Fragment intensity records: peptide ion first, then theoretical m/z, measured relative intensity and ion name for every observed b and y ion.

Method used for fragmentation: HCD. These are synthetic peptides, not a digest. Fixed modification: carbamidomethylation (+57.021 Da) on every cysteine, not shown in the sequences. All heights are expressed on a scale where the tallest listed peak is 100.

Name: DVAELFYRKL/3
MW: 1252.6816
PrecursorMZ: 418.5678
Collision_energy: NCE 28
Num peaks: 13
132.102 12 y1
215.103 25 b2
260.197 5 y2
286.140 2 b3
363.719 17 y5^2
416.298 10 y3
420.261 54 y6^2
484.782 19 y7^2
520.300 84 y8^2
579.361 60 y4
726.430 100 y5
839.514 67 y6
968.556 7 y7

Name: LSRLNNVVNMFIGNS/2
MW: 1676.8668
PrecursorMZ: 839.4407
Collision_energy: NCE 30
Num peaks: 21
106.050 3 y1
201.123 16 b2
220.093 28 y2
277.114 20 y3
357.224 5 b3
390.198 37 y4
399.235 11 b7^2
448.769 5 b8^2
505.791 76 b9^2
537.267 16 y5
571.311 71 b10^2
584.352 13 b5
644.845 12 b11^2
698.394 14 b6
797.463 41 b7
896.531 69 b8
1010.574 54 b9
1141.615 77 b10
1288.683 100 b11
1401.767 40 b12
1458.789 22 b13

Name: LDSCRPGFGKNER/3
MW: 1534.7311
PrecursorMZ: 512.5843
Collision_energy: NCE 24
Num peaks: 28
175.119 2 y1
229.118 19 b2
273.653 1 y4^2
302.164 1 y5^2
304.162 1 y2
316.150 1 b3
316.645 1 b5^2
365.171 1 b6^2
375.698 1 y6^2
418.204 2 y3
452.735 2 y8^2
467.216 1 b8^2
530.786 2 y9^2
546.299 1 y4
559.774 1 b10^2
603.321 3 y5
610.801 9 y10^2
616.796 1 b11^2
632.282 1 b5
654.317 100 y11^2
681.317 2 b12^2
711.831 87 y12^2
750.389 1 y6
786.356 1 b7
807.411 1 y7
904.464 1 y8
933.425 1 b8
990.446 1 b9

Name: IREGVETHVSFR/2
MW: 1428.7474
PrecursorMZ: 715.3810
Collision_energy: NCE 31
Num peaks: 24
175.119 100 y1
270.192 25 b2
322.187 13 y2
399.235 22 b3
409.219 21 y3
461.741 47 b8^2
508.288 14 y4
511.275 17 b9^2
516.267 6 y9^2
554.791 27 b10^2
580.788 11 y10^2
628.325 16 b11^2
645.347 21 y5
658.839 22 y11^2
684.367 46 b6
746.394 47 y6
785.415 17 b7
875.437 33 y7
922.474 20 b8
1021.543 22 b9
1031.527 37 y9
1108.575 6 b10
1160.569 66 y10
1255.643 33 b11

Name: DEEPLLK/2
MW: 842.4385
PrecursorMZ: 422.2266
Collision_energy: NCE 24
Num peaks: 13
147.113 20 y1
235.670 4 y4^2
245.077 81 b2
260.197 21 y2
364.713 1 y6^2
373.281 7 y3
374.119 11 b3
470.334 100 y4
471.172 3 b4
584.256 3 b5
599.376 80 y5
697.340 2 b6
728.419 6 y6

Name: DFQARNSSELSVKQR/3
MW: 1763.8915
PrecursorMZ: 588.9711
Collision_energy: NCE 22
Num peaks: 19
175.119 8 y1
263.103 12 b2
303.178 17 y2
309.190 38 y5^2
365.732 100 y6^2
430.253 14 y7^2
431.272 36 y3
518.228 30 b9^2
530.341 39 y4
574.307 53 y10^2
574.770 18 b10^2
617.373 99 y5
618.286 19 b11^2
687.876 25 y12^2
730.457 38 y6
751.905 48 y13^2
795.897 15 b14^2
859.500 14 y7
1035.449 51 b9